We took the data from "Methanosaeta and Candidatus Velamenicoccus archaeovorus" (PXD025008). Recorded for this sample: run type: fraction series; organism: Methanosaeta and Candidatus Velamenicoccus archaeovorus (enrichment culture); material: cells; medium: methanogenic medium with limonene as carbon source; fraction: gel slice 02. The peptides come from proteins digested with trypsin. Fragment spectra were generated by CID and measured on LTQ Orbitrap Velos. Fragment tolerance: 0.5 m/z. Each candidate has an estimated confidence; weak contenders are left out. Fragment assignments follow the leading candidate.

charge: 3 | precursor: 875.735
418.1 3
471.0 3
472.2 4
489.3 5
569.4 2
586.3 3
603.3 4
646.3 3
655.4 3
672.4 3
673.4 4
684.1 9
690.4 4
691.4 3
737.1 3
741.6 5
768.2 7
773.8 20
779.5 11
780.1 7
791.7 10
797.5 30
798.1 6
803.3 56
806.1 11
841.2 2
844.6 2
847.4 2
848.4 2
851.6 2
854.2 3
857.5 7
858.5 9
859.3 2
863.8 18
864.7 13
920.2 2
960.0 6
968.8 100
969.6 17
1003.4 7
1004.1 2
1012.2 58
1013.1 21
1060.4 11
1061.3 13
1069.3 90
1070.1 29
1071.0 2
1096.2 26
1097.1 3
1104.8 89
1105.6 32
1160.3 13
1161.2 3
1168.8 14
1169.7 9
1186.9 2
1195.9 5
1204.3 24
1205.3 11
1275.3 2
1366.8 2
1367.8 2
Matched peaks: y10++ = 655.4, y11 = 1366.8, y11++ = 684.1, y12++ = 741.6, y13++ = 806.1, y14++ = 863.8, y15++ = 920.2, y16++ = 968.8, y17++ = 1012.2, y18++ = 1069.3, y19++ = 1104.8, y20++ = 1168.8, y20+++ = 779.5, y21++ = 1204.3, y21+++ = 803.3, b4 = 418.1, b5 = 489.3, b6 = 603.3, b7 = 690.4, b5-NH3 = 472.2, y18-H2O++ or y18-NH3++ = 1060.4
Candidates:
1. SMAQANSPLDEDGTFQEKDVIC[+71.0371]R - firm
Calculated mass: 2624.1847 Da
Cleavages seen: 12 of 22
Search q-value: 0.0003
Observed mass: 2624.183 Da